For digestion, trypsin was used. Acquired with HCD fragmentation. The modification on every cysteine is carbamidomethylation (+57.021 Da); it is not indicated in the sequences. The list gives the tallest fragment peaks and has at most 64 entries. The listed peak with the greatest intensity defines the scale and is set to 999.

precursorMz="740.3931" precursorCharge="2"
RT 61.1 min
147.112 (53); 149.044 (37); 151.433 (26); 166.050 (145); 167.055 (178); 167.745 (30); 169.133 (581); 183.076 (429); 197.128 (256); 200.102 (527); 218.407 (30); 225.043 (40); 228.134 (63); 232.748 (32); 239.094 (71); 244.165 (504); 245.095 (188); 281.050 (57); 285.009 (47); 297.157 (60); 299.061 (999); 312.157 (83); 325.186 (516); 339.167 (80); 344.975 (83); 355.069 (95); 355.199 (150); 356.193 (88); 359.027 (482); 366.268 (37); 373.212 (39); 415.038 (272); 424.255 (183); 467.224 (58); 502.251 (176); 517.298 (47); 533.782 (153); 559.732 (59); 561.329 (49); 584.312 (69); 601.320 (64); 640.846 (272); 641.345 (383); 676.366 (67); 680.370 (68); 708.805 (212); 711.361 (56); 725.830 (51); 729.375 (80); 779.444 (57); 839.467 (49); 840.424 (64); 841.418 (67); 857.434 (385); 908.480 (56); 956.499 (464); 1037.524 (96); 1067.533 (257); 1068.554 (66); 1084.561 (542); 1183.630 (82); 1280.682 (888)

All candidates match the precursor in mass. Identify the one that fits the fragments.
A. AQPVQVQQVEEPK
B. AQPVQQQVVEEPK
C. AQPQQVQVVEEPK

A, peptide AQPVQVQQVEEPK.

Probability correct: 99%
Peak assignments:
147.112 y1
244.165 y2
373.212 y3
502.251 y4
601.320 y5
729.375 y6
857.434 y7
956.499 y8
1084.561 y9
1183.630 y10
1280.682 y11
640.846 y11(2+)
200.102 b2
297.157 b3
355.199 y3-18
711.361 y6-18
1067.533 y9-17
533.782 y9-18(2+)
183.076 b2-17
169.133 int PV-28
197.128 int PV
228.134 int VQ
325.186 int QPV
356.193 int QVQ
424.255 int PVQV
680.370 int PVQVQQ
641.345 y11(2+)+i